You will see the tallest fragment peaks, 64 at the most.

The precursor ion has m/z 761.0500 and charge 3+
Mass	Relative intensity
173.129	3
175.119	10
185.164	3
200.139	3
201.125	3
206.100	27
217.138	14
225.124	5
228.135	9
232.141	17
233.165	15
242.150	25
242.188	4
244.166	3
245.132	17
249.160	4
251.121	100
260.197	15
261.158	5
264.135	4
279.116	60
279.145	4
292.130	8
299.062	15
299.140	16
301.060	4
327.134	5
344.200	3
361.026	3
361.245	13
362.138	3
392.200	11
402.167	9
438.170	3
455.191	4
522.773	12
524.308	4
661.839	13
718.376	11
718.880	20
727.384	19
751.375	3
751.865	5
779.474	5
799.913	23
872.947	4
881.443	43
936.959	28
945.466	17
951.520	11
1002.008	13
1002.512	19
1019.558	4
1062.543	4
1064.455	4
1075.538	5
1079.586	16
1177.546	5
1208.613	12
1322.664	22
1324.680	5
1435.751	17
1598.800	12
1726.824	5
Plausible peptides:
1. MFLQYYLNEQGDRVYTLK (confidence 0.99)
Mods: none
Calculated monoisotopic mass: 2280.1249 Da
Explained intensity: 71%
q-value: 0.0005
Protein match: H/ACA ribonucleoprotein complex subunit 3 (Nop10, Q9CQS2)
Residues: 1-18
Annotation: int LN-CO at 200.139, int LN at 228.135, int FL-CO at 233.165, int LQ at 242.150, y2-H2O at 242.188, a2 at 251.121, y2 at 260.197, int FL at 261.158, int QY-CO at 264.135, b2 at 279.116, int QY at 292.130, int YY-CO at 299.140, int YY at 327.134, y3 at 361.245, b3 at 392.200, int QYY at 455.191, y4 at 524.308, y11(2+) at 661.839, y12(2+) at 718.376, y6 at 779.474, y13(2+) at 799.913, y14-NH3(2+) at 872.947, y14(2+) at 881.443, y15-NH3(2+) at 936.959, y15(2+) at 945.466, y8 at 951.520, y16(2+) at 1002.008, y16(2+) iso1 at 1002.512, y9-NH3 at 1062.543, y17(2+) at 1075.538, y9 at 1079.586, y10 at 1208.613, y11 at 1322.664, y12 at 1435.751, y13 at 1598.800

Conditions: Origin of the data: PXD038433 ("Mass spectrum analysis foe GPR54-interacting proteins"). This sample is of Mus musculus origin. The sample: strain: RAW264.7; material: macrophage cell line whole-cell lysate; time: 20 minutes; extract: anti-Gpr54 immunoprecipitation, on-bead tryptic digest. The digest was prepared with trypsin. The instrument was Q Exactive, and the fragmentation method was HCD.